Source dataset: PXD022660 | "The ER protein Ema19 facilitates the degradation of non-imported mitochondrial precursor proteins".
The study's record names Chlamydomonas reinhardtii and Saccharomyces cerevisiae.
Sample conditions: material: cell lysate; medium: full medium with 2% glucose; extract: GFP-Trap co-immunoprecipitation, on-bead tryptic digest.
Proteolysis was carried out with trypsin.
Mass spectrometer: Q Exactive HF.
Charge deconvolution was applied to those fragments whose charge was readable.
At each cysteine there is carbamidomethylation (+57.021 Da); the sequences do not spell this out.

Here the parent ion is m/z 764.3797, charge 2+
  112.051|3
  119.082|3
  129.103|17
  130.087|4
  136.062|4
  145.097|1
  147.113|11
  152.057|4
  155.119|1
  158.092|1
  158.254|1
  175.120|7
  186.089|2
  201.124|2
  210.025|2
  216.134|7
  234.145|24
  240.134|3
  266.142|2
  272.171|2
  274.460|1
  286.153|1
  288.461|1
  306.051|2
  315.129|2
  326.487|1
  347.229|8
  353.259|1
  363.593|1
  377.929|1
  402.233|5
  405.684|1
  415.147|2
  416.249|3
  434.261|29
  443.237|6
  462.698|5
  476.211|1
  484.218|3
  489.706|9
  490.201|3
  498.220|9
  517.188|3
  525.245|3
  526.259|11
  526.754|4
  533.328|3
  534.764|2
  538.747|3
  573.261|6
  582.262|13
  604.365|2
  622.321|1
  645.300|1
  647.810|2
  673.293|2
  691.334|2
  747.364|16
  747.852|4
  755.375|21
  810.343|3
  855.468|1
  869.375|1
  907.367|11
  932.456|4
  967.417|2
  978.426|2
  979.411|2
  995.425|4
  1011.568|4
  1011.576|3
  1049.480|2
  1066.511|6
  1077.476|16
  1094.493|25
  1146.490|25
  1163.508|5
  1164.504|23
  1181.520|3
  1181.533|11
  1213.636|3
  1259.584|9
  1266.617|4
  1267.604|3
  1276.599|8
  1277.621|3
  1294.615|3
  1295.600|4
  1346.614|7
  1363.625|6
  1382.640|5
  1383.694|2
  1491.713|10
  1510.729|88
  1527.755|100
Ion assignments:
y1	147.113
y2	234.145
y3	347.229
y4	434.261
y5	533.328
y6	604.365
y8	855.468
y9	1011.568
y11	1213.636
b2	186.089
b3	315.129
b5	517.188
b6	673.293
b7	810.343
b7(2+)	405.684
b8(2+)	462.698
b9	995.425
b9(2+)	498.220
b10	1094.493
b11	1181.533
b12	1294.615
b12(2+)	647.810
b13(2+)	691.334
y1-H2O	129.103
y1-NH3	130.087
y2-H2O	216.134
y4-H2O	416.249
b8-NH3	907.367
b9-NH3(2+)	489.706
b10-NH3	1077.476
b10-H2O(2+)	538.747
b11-H2O	1163.508
b11-NH3	1164.504
b11-H2O(2+)	582.262
b12-H2O	1276.599
b13-H2O	1363.625
a2	158.092
a12	1266.617
p-H2O(2+)	755.375
p	1527.755
SL internal	201.124
Call: QGESDRHNAVSLSK, high, 99%
Modified residues: none; Molecular formula: C61H102N22O24; Theoretical neutral mass: 1526.7437 Da; Precursor error: +0.7 ppm; Intensity explained: 58%; Bonds covered: 11 of 13; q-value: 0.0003; Protein: Nucleolar GTP-binding protein 1 (NOG1, Q02892); Precursor neutral mass: 1526.745 Da; Order taken from the database: Q1-G2, S4-D5